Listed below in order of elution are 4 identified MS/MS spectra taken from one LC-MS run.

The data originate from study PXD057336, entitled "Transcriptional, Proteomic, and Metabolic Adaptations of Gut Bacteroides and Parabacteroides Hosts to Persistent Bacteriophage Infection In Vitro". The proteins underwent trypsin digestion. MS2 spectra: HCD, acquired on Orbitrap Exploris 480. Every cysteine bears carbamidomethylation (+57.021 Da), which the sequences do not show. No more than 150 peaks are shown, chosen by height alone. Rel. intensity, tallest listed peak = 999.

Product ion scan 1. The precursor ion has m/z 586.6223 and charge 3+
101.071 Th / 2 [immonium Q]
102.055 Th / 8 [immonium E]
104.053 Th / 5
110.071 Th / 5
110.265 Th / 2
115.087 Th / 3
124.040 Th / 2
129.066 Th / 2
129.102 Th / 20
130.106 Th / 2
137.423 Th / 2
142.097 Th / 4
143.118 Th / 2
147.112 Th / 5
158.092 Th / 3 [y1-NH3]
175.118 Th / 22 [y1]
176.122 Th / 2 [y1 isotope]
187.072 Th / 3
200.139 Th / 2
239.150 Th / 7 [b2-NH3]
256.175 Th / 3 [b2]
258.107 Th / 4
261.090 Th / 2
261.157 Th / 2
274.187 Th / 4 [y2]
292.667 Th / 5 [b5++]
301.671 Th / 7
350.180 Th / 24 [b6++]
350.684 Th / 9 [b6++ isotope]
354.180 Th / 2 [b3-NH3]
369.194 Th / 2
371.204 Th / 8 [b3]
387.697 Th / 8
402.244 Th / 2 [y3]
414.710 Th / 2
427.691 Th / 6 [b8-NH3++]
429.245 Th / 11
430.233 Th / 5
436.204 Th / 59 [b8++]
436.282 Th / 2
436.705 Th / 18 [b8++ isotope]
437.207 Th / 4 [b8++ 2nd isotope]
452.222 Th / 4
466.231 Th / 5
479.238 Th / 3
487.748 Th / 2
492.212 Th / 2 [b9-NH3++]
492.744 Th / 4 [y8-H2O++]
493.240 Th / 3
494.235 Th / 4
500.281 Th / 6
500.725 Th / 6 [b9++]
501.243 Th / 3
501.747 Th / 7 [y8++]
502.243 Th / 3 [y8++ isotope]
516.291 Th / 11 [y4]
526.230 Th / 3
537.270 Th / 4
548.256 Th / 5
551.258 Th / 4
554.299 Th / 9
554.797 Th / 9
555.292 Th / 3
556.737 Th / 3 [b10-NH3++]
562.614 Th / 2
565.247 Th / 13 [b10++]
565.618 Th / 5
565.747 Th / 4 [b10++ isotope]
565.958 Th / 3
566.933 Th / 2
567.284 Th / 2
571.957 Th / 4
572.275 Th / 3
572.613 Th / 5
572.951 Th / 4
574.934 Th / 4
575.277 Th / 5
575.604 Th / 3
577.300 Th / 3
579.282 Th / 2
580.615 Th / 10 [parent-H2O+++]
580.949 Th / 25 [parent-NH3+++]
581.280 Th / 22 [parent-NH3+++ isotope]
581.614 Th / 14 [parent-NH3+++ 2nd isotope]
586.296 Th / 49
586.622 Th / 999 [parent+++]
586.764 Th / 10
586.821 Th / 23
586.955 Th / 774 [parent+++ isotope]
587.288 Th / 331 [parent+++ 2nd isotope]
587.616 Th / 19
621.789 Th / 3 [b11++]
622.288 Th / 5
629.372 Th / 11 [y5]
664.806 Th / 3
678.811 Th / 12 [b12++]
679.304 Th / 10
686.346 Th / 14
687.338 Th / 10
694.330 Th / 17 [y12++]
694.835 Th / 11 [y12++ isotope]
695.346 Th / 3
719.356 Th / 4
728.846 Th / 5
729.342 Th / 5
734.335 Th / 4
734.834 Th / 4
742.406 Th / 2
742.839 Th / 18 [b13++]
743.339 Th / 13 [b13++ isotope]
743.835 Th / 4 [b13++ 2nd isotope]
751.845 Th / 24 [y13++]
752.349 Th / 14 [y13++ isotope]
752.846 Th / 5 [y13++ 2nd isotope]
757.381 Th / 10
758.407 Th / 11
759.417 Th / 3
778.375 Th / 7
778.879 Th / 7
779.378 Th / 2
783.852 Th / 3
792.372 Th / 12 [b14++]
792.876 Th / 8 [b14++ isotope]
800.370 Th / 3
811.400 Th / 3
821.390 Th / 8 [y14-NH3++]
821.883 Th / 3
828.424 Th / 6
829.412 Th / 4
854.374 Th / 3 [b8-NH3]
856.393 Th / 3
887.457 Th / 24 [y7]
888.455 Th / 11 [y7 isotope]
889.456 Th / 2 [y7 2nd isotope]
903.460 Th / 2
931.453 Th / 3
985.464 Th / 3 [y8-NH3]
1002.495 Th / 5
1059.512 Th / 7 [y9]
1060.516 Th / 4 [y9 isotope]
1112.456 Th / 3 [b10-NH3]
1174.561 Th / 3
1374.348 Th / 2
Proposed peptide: VRDGRDGDEELNQVR (confidence 99%)
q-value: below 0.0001
Neutral mass: 1756.845 Da
Probably co-isolated: KAEKVDMEAAGEAPANK (3+, m/z 586.96): 147.112: y1, 200.139: b2, 261.157: y2, 429.245: y4, 500.281: y5, 686.346: y7, 757.381: y8, 828.424: y9, 931.453: b8, 1002.495: b9

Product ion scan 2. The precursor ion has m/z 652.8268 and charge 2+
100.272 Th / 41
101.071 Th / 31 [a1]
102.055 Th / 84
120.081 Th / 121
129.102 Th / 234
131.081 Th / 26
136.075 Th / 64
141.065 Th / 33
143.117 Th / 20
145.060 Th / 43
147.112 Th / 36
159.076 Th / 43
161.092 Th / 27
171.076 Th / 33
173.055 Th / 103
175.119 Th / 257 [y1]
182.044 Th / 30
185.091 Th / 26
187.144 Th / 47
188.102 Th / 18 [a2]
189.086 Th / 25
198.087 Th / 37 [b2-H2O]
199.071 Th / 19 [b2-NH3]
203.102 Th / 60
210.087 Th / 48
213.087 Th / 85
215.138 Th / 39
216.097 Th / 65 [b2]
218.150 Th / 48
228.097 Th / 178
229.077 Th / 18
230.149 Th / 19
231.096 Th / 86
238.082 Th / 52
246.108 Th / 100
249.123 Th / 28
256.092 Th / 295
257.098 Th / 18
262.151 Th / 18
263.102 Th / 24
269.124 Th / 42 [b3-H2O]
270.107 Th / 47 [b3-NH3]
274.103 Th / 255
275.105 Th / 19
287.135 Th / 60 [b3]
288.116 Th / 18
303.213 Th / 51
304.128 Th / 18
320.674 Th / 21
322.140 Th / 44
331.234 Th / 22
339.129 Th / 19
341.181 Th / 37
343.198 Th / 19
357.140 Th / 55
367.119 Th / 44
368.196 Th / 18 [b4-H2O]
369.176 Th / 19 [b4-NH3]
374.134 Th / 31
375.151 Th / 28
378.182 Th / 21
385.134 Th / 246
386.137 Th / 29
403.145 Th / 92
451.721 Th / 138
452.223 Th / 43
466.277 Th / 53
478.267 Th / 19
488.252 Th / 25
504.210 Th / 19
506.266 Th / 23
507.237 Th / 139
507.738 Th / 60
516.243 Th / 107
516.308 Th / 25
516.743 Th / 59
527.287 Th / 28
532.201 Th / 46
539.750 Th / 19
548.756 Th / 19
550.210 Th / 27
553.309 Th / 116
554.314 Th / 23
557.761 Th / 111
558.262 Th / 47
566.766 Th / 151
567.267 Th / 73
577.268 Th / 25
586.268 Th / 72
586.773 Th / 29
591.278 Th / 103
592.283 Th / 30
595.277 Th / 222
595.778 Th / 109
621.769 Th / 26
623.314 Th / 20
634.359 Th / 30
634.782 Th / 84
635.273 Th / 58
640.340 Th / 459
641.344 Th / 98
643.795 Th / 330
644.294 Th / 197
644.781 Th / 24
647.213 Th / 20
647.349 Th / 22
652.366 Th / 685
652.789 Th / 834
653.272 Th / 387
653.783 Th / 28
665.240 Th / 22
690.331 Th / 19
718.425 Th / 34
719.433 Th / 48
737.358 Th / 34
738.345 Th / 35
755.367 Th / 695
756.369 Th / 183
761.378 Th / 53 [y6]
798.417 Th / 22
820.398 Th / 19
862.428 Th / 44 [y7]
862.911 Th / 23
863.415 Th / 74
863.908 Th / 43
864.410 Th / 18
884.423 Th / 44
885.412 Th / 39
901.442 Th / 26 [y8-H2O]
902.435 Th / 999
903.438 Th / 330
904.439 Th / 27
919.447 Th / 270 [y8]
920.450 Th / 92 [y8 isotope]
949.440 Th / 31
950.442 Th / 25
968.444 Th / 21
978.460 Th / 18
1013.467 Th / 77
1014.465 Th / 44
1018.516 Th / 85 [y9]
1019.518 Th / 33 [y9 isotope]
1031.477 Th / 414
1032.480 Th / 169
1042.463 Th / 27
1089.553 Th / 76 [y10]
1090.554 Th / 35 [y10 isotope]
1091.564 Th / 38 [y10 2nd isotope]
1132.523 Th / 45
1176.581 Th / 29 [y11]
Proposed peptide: QSAVGTNMPLMR (confidence 99%)
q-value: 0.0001
Neutral mass: 1303.639 Da
Probably co-isolated: GTDEPEVIECR (2+, m/z 652.79): 159.076: b2, 274.103: b3, 403.145: b4, 902.435: y7, 1031.477: y8

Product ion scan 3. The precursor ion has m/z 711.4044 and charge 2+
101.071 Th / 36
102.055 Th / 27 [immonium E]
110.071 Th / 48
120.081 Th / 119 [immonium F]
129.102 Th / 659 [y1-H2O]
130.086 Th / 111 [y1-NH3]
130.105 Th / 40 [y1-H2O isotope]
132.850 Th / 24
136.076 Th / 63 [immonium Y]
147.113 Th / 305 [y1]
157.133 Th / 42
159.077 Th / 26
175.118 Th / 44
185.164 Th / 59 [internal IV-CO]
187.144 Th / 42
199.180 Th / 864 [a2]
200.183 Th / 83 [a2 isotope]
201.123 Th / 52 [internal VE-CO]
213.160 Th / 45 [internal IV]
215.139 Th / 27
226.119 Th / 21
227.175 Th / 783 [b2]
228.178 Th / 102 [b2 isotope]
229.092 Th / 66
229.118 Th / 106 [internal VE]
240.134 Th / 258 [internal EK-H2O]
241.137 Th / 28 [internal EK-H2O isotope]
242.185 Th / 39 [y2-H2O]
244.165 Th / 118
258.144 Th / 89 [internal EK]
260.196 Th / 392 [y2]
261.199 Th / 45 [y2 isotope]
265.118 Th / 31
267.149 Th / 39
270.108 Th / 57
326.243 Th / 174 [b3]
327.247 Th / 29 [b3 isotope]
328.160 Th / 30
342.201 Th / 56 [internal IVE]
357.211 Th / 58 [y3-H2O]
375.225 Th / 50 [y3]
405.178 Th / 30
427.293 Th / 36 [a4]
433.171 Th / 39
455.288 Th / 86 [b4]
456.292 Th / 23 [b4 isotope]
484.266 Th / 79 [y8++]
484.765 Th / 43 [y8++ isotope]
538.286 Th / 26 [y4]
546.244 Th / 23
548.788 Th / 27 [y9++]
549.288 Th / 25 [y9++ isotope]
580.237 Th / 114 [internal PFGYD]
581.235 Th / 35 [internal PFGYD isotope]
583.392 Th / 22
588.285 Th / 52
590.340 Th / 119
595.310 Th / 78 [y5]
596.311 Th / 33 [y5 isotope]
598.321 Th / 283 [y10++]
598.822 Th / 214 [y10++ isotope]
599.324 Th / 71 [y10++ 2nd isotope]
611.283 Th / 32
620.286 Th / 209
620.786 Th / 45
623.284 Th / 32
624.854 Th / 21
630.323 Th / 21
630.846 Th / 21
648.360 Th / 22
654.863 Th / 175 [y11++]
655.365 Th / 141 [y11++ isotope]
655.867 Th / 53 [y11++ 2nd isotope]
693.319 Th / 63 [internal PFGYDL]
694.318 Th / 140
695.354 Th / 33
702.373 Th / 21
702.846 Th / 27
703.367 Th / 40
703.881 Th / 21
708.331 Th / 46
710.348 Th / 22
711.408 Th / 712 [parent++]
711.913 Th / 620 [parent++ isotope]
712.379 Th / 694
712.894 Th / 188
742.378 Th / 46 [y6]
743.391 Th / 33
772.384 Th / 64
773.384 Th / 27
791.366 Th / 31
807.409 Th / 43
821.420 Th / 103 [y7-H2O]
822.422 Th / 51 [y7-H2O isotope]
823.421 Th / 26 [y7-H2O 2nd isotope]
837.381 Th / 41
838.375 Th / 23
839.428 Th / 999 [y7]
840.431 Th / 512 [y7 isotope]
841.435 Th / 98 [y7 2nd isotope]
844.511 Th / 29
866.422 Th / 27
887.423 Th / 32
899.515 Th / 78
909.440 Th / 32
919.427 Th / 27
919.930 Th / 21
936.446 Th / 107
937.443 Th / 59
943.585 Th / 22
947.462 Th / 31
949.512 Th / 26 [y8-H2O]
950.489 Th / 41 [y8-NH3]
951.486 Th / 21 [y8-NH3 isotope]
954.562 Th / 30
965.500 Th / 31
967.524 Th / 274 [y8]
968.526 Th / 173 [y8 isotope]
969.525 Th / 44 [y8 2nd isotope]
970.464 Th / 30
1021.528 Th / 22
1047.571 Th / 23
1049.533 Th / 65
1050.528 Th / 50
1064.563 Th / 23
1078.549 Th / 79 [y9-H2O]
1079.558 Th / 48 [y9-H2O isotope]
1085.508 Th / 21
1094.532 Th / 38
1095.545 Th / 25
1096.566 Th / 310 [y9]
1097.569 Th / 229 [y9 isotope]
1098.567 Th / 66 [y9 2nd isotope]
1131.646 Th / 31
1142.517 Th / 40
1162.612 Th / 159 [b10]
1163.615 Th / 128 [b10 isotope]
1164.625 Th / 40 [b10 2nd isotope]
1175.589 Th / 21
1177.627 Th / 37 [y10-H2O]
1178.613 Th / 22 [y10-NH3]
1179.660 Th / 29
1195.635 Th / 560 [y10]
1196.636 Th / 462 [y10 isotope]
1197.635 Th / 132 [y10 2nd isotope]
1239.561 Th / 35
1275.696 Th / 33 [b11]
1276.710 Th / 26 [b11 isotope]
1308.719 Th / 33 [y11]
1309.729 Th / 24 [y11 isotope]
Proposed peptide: IIVEKPFGYDLK (confidence 99%)
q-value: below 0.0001
Neutral mass: 1420.794 Da

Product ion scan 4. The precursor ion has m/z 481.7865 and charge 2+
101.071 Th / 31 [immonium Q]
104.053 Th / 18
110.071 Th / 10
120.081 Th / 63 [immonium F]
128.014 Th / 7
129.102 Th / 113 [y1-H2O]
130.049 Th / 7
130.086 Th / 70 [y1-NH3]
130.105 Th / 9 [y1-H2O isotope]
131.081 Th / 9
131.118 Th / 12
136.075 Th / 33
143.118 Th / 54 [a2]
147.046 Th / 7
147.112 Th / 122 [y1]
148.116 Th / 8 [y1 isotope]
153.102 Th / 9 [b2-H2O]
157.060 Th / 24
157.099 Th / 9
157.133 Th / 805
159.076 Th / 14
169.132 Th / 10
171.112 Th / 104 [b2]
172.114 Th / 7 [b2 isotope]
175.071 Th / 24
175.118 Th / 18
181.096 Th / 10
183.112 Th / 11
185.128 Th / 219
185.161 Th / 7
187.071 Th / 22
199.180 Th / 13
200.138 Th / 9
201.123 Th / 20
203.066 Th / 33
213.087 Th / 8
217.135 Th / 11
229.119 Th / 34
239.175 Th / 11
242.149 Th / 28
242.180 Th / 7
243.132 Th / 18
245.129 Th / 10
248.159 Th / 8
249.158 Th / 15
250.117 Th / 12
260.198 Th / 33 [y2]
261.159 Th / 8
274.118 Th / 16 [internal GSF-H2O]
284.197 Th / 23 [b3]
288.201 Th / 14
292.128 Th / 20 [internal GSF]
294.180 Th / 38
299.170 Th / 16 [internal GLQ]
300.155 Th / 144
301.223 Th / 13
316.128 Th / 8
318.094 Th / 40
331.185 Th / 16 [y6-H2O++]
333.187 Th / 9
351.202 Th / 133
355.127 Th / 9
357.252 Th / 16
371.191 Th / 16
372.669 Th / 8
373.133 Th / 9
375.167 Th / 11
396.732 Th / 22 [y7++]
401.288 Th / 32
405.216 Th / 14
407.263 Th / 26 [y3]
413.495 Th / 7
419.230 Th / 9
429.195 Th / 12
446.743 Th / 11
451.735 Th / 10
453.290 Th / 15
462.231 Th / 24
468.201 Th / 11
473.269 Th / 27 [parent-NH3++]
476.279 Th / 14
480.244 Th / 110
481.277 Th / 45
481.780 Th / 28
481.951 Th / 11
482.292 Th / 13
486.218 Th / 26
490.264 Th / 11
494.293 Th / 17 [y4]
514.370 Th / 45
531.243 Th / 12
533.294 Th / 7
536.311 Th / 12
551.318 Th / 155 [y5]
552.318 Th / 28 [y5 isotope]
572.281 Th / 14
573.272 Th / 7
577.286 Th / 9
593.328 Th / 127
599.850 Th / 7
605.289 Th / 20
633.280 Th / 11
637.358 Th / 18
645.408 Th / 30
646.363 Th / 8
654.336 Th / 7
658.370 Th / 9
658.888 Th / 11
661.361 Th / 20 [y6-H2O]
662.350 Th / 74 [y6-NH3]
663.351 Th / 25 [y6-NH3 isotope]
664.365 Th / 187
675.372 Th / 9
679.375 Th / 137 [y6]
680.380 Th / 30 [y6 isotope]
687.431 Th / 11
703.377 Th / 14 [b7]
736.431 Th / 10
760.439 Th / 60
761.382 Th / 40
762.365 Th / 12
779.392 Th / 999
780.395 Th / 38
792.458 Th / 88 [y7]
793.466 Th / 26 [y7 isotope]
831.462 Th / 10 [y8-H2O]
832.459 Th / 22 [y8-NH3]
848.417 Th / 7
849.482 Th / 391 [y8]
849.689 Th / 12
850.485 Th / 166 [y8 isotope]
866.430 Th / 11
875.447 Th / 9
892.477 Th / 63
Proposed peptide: IGLQGSFLK (confidence 99%)
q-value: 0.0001
Neutral mass: 961.558 Da
Probably co-isolated: ALDALEGFK (2+, m/z 482.26): 185.128: b2, 294.180: y2, 300.155: b3, 351.202: y3, 371.191: b4, 480.244: y4, 593.328: y5, 664.365: y6, 779.392: y7, 892.477: y8